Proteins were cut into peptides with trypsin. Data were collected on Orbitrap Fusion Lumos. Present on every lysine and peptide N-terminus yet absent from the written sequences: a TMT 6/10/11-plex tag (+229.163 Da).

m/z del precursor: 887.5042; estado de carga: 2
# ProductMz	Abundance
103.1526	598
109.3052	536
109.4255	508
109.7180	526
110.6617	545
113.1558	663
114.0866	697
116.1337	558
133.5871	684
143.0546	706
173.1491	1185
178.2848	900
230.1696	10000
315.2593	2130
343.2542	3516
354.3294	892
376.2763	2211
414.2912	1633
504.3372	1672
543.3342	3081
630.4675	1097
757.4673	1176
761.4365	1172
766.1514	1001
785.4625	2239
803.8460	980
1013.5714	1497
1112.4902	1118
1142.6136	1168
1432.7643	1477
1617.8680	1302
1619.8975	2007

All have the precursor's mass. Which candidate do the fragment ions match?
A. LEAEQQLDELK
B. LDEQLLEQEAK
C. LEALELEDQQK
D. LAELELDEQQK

Answer: D (LAELELDEQQK).

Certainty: confident, 99%
Assigned peaks:
m/z 230.1696: intact tag
m/z 315.2593: a1
m/z 343.2542: b1
m/z 376.2763: y1
m/z 414.2912: b2
m/z 504.3372: y2
m/z 543.3342: b3
m/z 757.4673: a5
m/z 761.4365: y4
m/z 785.4625: b5
m/z 1013.5714: b7
m/z 1142.6136: b8